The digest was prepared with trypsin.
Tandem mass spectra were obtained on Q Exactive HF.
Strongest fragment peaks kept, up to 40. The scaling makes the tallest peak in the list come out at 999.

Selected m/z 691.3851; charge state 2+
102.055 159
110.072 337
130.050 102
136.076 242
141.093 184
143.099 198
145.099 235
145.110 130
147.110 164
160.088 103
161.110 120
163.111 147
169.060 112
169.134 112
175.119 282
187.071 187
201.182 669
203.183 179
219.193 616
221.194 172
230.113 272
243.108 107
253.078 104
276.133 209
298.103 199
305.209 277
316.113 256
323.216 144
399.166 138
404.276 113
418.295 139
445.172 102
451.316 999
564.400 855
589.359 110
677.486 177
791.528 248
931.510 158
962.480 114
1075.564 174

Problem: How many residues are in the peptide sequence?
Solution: Residues: 9.

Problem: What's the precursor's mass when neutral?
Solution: First m/z − 1.00728, then × 2: 1380.756 Da.

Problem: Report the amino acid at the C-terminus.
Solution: Residue: lysine (K).

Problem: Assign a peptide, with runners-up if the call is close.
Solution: EGEFQNILK(itraq8)
Confidence in the match: secure, 99%
Also possible: none close

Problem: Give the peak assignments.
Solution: 451.316 -> y1 | 564.400 -> y2 | 677.486 -> y3 | 791.528 -> y4 | 187.071 -> b2 | 316.113 -> b3 | 169.060 -> b2-H2O | 298.103 -> b3-H2O | 445.172 -> b4-H2O | 102.055 -> a1

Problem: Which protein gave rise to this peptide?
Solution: Prophenoloxidase activating factor (C7M84_022024, A0A3R7PF55), residues 442 to 450 (not unique: other genes encoding it, 2).